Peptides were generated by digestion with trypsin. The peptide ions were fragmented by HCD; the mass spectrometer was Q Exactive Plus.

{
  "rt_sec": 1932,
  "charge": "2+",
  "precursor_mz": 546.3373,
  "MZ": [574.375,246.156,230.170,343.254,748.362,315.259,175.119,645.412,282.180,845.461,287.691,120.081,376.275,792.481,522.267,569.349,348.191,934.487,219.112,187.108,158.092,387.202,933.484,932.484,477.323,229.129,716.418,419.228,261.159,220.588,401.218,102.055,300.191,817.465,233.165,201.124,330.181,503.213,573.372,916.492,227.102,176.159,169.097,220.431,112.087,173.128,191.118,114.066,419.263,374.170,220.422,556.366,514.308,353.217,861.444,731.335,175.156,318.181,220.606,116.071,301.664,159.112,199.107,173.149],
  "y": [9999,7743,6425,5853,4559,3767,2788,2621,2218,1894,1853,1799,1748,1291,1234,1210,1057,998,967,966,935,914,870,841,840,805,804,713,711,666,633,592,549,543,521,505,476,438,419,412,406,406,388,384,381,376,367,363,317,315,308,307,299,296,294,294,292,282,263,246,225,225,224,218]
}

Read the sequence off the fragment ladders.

Precursor: m/z 546.3373; charge: 2+; neutral mass: 1090.660 Da.

y-ion ladder, read starting at the C-terminus, from H2O plus a proton (19.018):
y1 376.275: +357.257 = K(+229.16)
y2 477.323: +101.048 = T
y3 574.375: +97.052 = P
y4 645.412: +71.037 = A
y5 792.481: +147.069 = F
Last y ion to whole peptide (MH+): 299.19 = a gap of unknown composition

b ions, from the N-terminus, starting at a proton (1.007):
b2 187.108: +186.101 = possibly S + V
b3 300.191: +113.083 = L/I

Putting the steps together: [186.101 Da]LFAPTK[+229.1629]. This is not a full sequence. Mass does not tell L from I, so L stands for either.

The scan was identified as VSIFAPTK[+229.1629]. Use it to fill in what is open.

186.101 Da is VS, whose residues add up to 186.100.
Its calculated mass is 1090.659 Da, and the precursor gives 1090.660.

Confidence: 0.99
Assignments: y1 376.275; y2 477.323; y3 574.375; y4 645.412; y5 792.481; b2 187.108; b3 300.191; y3-H2O 556.366; b2-H2O 169.097; b3-H2O 282.180; a2 159.112; internal-SIF-H2O 330.181; internal-SIF 348.191; internal-SIFA 419.228; F immonium 120.081; intact tag 230.170